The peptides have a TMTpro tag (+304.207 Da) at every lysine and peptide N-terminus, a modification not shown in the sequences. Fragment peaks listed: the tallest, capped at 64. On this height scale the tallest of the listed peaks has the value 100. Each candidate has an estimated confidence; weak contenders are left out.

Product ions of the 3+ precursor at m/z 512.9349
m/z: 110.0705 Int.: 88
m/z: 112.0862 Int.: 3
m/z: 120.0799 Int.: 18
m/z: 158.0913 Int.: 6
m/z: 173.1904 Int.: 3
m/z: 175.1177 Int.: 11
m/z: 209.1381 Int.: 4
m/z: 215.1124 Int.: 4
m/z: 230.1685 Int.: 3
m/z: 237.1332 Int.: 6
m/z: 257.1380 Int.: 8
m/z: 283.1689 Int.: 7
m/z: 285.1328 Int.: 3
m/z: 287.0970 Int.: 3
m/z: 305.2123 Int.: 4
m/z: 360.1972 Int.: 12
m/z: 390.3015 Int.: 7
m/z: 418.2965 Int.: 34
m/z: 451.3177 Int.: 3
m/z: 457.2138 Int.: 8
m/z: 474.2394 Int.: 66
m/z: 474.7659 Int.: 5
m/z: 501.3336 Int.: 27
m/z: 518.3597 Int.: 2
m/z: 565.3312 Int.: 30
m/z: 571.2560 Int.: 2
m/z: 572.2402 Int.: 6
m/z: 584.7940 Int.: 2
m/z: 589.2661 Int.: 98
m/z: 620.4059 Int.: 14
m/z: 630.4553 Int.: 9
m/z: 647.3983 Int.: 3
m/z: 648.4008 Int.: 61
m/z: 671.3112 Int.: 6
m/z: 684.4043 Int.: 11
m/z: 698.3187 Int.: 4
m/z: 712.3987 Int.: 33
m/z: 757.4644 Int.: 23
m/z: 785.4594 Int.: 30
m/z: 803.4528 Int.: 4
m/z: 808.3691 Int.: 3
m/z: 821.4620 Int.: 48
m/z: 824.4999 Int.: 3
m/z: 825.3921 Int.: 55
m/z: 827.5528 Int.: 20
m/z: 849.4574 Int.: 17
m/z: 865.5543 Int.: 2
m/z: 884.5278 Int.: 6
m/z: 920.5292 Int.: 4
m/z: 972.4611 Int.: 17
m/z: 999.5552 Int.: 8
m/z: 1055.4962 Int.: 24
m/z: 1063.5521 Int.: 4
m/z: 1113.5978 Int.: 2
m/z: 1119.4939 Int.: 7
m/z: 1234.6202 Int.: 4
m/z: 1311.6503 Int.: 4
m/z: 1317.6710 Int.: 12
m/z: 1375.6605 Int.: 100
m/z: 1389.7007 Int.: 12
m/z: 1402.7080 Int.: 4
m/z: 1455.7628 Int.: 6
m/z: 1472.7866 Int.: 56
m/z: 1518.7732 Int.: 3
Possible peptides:
1. LM(+15.99)FHVDNGAGR	99%
Theoretical neutral mass: 1535.7839 Da
Precursor mass error: -0.7 ppm
Bond coverage: 9 of 10
Measured neutral mass: 1535.783 Da
Residues whose order the peaks leave open: A9-G10
Interpreted peaks: 175.1177: y1, 360.1972: y4, 474.2394: y5, 589.2661: y6, 825.3921: y8, 972.4611: y9, 1119.4939: y10, 418.2965: b1, 565.3312: b2, 712.3987: b3, 849.4574: b4, 474.7659: b5++, 1063.5521: b6, 1234.6202: b8, 158.0913: y1-NH3, 215.1124: y2-NH3, 457.2138: y5-NH3, 571.2560: y6-H2O, 572.2402: y6-NH3, 671.3112: y7-NH3, 808.3691: y8-NH3, 1055.4962: y10-CH4SO, 501.3336: b2-CH4SO, 648.4008: b3-CH4SO, 785.4594: b4-CH4SO, 884.5278: b5-CH4SO, 999.5552: b6-CH4SO, 1113.5978: b7-CH4SO, 390.3015: a1, 684.4043: a3, 821.4620: a4, 209.1381: internal HV-CO, 237.1332: internal HV, 257.1380: internal FH-CO, 285.1328: internal FH, 287.0970: internal DNG, 110.0705: immonium H, 112.0862: immonium R-NH3, 120.0799: immonium F, 305.2123: tag ion

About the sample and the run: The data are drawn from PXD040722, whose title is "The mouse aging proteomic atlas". Species: Mus musculus. The sample: strain: C57BL/6J; genotype: wild type; mixed in run: ages 6, 15, 24 and 30 months. Enzyme used for proteolysis: trypsin. Mass spectrometer used: Orbitrap Fusion Lumos.